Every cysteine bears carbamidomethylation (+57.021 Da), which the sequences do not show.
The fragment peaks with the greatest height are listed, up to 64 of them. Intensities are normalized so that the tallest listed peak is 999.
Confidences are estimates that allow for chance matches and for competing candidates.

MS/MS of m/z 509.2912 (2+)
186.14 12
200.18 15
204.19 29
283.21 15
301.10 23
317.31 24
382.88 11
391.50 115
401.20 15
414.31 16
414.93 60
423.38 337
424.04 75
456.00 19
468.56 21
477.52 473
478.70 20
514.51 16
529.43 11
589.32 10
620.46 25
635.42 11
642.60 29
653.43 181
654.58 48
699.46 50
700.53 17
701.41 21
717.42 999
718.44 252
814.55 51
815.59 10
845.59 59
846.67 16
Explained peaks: 204.19 (y2), 317.31 (y3), 620.46 (y6), 717.42 (y7), 845.59 (y8), 423.38 (y8 2+), 701.41 (b7), 814.55 (b8), 699.46 (y7-H2O), 718.44 (y7 13C), 815.59 (b8 13C), 846.67 (y8 13C)
Top hit: TAKPGM[Oxidation]VIGK
Confidence: 0.98
PTMs: oxidation on M6
Formula: C44H80N12O13S
Calculated mass: 1016.5689 Da
Precursor mass error: -1.0 ppm
Bonds covered: 5 of 9
Organism: Bacillus subtilis
Neutral mass: 1016.568 Da
Order not fixed by the main ion series: T1-A2, G5-V7, G9-K10

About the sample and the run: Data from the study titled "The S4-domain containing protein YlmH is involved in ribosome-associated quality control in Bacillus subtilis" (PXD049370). The sample is from Bacillus subtilis subsp. subtilis str. 168. Conditions of this sample: strain: 168; material: cells; medium: LB; extract: anti-FLAG affinity pull-down, in-gel tryptic digest. Proteins were digested with trypsin. Mass spectrometer used: Q Exactive Plus. Fragment tolerance: 0.5 m/z.